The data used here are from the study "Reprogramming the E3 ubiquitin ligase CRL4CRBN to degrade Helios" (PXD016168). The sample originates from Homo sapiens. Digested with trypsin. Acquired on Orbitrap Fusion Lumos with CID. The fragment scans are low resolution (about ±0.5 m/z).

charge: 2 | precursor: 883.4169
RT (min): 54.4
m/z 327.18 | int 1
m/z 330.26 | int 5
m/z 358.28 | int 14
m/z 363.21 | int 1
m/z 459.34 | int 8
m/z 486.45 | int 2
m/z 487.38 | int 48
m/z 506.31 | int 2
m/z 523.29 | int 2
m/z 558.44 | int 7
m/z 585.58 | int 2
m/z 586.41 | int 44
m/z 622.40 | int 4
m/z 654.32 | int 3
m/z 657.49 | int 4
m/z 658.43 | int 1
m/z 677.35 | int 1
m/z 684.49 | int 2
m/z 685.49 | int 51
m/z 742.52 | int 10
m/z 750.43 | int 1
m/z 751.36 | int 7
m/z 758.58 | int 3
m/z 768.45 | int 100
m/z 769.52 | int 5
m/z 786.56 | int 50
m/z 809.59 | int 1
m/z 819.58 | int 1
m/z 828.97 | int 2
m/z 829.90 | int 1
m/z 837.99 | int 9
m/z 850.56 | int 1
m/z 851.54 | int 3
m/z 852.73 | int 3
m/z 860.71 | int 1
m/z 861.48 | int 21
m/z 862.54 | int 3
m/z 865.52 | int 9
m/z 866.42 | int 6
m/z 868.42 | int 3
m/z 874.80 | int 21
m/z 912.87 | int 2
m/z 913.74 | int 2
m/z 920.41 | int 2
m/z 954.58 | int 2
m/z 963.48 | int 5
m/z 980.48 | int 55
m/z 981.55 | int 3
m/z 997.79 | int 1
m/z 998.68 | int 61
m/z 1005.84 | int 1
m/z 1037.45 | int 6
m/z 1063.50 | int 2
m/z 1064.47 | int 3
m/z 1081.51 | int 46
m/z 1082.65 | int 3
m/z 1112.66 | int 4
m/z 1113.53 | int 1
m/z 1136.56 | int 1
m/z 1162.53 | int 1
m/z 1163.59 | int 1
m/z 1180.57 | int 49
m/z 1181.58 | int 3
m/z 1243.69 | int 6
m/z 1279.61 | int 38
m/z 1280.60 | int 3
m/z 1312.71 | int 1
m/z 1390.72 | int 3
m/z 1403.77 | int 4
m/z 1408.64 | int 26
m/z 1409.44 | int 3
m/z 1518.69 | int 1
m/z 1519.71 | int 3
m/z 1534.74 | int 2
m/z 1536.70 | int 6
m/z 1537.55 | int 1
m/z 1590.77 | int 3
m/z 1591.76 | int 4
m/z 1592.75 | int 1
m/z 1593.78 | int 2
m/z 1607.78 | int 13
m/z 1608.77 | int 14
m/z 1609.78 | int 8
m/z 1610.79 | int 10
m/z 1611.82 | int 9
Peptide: [TMT6plex]-QEVVTPDNMC[Carbamidomethyl]MGR (high)
Bonds covered: 11 of 12
Protein match: Protein C-ets-1 (ETS1, P14921)
Protein positions: 228-240
Neutral mass: 1764.819 Da
Interpreted peaks: a1 = 330.26 | b1 = 358.28 | y3 = 363.21 | a2 = 459.34 | b2 = 487.38 | y4 = 523.29 | a3 = 558.44 | b3 = 586.41 | y5 = 654.32 | a4 = 657.49 | b4 = 685.49 | y6-NH3 = 751.36 | a5 = 758.58 | y6 = 768.45 | b5 = 786.56 | b6-H2O = 865.52 | precursor-H2O++ = 874.80 | y8-NH3 = 963.48 | y8 = 980.48 | b7 = 998.68 | y9-NH3 = 1064.47 | y9 = 1081.51 | y9 isotope = 1082.65 | b8 = 1112.66 | b8 isotope = 1113.53 | y10 = 1180.57 | y10 isotope = 1181.58 | b9 = 1243.69 | y11 = 1279.61 | y11 isotope = 1280.60 | y12-H2O = 1390.72 | b10 = 1403.77 | y12 = 1408.64 | b11 = 1534.74 | b12 = 1591.76 | b12 isotope = 1592.75